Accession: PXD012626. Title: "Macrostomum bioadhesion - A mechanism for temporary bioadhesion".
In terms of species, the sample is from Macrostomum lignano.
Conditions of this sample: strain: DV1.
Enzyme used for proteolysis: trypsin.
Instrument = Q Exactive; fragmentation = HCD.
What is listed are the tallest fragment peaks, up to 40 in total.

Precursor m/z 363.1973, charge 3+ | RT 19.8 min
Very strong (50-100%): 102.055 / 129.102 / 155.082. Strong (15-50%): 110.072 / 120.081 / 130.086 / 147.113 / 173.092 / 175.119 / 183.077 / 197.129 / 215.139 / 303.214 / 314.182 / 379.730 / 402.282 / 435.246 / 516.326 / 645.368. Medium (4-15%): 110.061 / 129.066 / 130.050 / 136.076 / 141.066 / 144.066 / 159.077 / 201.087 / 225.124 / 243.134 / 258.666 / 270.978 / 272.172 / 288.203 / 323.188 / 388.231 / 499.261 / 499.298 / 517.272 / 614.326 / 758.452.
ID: EAELENVRK
Confidence: 99%
PTMs: none
Precursor error: +2.9 ppm
Backbone bonds with an ion: 7 of 8
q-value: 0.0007
Fragment assignments:
102.055: a1
129.102: y1-H2O
516.326: y4
645.368: y5
435.246: y7-H2O^2
215.139: int EL-CO
314.182: y5-H2O^2
183.077: b2-H2O
379.730: y6^2
147.113: y1
173.092: a2
402.282: y3
303.214: y2
130.086: y1-NH3
323.188: y5^2
225.124: int EL-H2O
499.298: y4-NH3
243.134: int EL
258.666: y4^2
201.087: b2
499.261: int ENVR
758.452: y6